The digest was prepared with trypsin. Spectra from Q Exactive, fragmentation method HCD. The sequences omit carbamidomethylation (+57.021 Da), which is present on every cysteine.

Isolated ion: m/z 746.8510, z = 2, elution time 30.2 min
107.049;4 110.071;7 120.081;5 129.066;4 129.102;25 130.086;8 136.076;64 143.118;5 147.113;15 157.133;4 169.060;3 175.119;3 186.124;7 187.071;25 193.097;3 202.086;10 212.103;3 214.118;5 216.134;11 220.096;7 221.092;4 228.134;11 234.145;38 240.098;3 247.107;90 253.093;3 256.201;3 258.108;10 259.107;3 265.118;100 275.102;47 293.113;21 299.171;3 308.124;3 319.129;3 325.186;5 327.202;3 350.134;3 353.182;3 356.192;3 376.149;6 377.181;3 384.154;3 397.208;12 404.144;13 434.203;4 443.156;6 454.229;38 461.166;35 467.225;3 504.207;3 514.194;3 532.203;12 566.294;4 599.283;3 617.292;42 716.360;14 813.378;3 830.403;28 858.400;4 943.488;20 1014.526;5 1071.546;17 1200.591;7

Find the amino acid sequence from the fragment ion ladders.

With a charge of 2+, the precursor at m/z 746.8510 amounts to 1491.687 Da as a neutral molecule.

The y-ion series, read from the C-terminus, with a start of 19.018 (water plus a proton):
y1 147.113: +128.095 = K
y2 234.145: +87.032 = S
y3 397.208: +163.063 = Y
y4 454.229: +57.021 = G
y5 617.292: +163.063 = Y
y6 716.360: +99.068 = V
y7 830.403: +114.043 = N
y8 943.488: +113.085 = L/I
y9 1014.526: +71.038 = A
y10 1071.546: +57.020 = G
y11 1200.591: +129.045 = E
Subtracting the last y ion from MH+: 292.10 = tentatively E + Y, order unknown

The steps fix (292.10 Da)EGALNVYGYSK, where a mass stands for residues that they leave open. Leu and Ile weigh the same, so both are written L.

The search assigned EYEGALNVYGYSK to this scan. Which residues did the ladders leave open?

EY weighs 292.106, for the gap of 292.10.
Its calculated mass is 1491.688 Da, and the precursor gives 1491.687.

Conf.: confident
What each peak is: 129.066: int GA; 129.102: y(1)-H2O; 130.086: y(1)-NH3; 136.076: imm(Y); 147.113: y(1); 169.060: int EG-H2O; 186.124: int NV-CO; 187.071: int EG; 193.097: int YG-CO; 214.118: int NV; 216.134: y(2)-H2O; 221.092: int YG; 228.134: int LN; 234.145: y(2); 240.098: int EGA-H2O; 258.108: int EGA; 265.118: a(2); 275.102: b(2)-H2O; 293.113: b(2); 299.171: int ALN; 308.124: int GYS; 327.202: int LNV; 350.134: int YEG; 356.192: int GALN; 377.181: int NVY; 384.154: int YGY; 397.208: y(3); 404.144: b(3)-H2O; 434.203: int NVYG; 454.229: y(4); 461.166: b(4)-H2O; 532.203: b(5)-H2O; 599.283: y(5)-H2O; 617.292: y(5); 716.360: y(6); 813.378: y(7)-NH3; 830.403: y(7); 858.400: b(8)-H2O; 943.488: y(8); 1014.526: y(9); 1071.546: y(10); 1200.591: y(11)